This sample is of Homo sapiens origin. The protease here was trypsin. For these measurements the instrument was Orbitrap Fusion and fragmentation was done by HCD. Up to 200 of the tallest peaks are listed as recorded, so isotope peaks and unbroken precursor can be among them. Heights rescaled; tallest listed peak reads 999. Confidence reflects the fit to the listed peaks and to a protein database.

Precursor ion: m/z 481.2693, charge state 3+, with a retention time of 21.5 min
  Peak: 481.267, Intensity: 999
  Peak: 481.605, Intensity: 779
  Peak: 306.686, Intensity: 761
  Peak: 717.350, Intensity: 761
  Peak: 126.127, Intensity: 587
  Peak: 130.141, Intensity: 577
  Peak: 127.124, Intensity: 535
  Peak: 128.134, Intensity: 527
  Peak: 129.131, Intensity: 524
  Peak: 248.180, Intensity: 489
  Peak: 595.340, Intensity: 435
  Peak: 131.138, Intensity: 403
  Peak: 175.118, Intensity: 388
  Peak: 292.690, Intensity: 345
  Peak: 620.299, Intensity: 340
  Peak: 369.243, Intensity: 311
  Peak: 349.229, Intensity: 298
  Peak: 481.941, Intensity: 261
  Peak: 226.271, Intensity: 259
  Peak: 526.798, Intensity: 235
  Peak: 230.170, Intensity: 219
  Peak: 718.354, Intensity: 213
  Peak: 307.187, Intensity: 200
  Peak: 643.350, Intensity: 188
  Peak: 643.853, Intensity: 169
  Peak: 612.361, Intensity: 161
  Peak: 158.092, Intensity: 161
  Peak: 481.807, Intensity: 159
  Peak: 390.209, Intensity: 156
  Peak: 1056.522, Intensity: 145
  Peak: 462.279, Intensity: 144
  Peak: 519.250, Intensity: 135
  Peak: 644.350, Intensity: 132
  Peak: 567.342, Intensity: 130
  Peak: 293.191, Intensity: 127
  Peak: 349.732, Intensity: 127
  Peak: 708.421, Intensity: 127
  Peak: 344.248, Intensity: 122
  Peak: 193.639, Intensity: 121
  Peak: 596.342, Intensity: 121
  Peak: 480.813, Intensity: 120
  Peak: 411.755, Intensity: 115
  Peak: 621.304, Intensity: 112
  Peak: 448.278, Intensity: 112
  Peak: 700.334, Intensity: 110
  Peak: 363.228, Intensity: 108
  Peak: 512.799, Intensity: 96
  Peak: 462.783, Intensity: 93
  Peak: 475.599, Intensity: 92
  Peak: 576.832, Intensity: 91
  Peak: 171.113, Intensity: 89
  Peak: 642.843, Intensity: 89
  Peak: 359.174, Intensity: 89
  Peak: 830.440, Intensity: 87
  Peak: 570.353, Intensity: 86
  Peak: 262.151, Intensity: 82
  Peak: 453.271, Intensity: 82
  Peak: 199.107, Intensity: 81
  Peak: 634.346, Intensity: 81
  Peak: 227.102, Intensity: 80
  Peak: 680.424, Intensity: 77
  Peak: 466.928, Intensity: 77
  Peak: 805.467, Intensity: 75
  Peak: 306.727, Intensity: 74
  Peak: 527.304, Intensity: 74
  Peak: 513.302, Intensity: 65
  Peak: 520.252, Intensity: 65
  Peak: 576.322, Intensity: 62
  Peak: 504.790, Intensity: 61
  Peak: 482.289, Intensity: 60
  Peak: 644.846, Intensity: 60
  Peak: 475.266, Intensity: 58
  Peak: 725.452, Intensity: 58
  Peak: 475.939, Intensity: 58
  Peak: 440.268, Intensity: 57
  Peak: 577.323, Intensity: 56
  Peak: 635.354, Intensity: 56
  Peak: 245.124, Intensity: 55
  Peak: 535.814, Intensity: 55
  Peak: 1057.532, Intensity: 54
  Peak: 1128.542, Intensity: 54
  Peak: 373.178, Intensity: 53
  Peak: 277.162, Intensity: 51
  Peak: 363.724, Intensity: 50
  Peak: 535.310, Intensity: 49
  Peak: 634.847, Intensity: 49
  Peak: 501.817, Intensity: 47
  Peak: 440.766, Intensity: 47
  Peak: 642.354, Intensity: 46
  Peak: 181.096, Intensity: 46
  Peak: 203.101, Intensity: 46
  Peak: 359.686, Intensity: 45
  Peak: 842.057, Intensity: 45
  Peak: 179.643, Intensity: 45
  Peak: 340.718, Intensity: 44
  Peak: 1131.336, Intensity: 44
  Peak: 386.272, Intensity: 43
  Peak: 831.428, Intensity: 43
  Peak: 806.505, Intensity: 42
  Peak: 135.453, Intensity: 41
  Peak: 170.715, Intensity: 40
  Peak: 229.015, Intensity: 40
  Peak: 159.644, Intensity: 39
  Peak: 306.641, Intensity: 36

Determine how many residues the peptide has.
10 residues in total.

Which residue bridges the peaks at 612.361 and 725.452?
The spacing of 113.091 matches leucine or isoleucine (L/I), whose residue mass is 113.084.

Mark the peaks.
m/z 126.127: reporter ion
m/z 127.124: reporter ion
m/z 128.134: reporter ion
m/z 129.131: reporter ion
m/z 130.141: reporter ion
m/z 131.138: reporter ion
m/z 158.092: y1-NH3
m/z 171.113: int. PT-CO
m/z 175.118: y1
m/z 181.096: int. PT-H2O
m/z 193.639: b1^2+
m/z 199.107: int. PT
m/z 227.102: int. PE
m/z 230.170: whole tag
m/z 245.124: y2-NH3
m/z 262.151: y2
m/z 306.686: b3^2+
m/z 307.187: b3^2+ 13C
m/z 359.174: y6^2+
m/z 363.228: b4^2+
m/z 373.178: y3-NH3
m/z 386.272: b1
m/z 390.209: y3
m/z 411.755: b5^2+
m/z 453.271: b6-H2O^2+
m/z 462.279: b6^2+
m/z 462.783: b6^2+ 13C
m/z 475.266: p-H2O^3+
m/z 475.599: p-NH3^3+
m/z 481.267: p^3+
m/z 481.605: p^3+ 13C
m/z 481.941: p^3+ 13C2
m/z 519.250: y4
m/z 520.252: y4 13C
m/z 526.798: b7^2+
m/z 527.304: b7^2+ 13C
m/z 595.340: b3-NH3
m/z 596.342: b3-NH3 13C
m/z 612.361: b3
m/z 620.299: y5
m/z 621.304: y5 13C
m/z 634.346: b9^2+
m/z 634.847: b9^2+ 13C
m/z 635.354: b9^2+ 13C2
m/z 708.421: b4-NH3
m/z 717.350: y6
m/z 718.354: y6 13C
m/z 725.452: b4
m/z 805.467: b5-NH3
m/z 830.440: y7
m/z 1056.522: y9
m/z 1057.532: y9 13C

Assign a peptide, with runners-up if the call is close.
  (tmt)-RPEIPTEQSR, 99%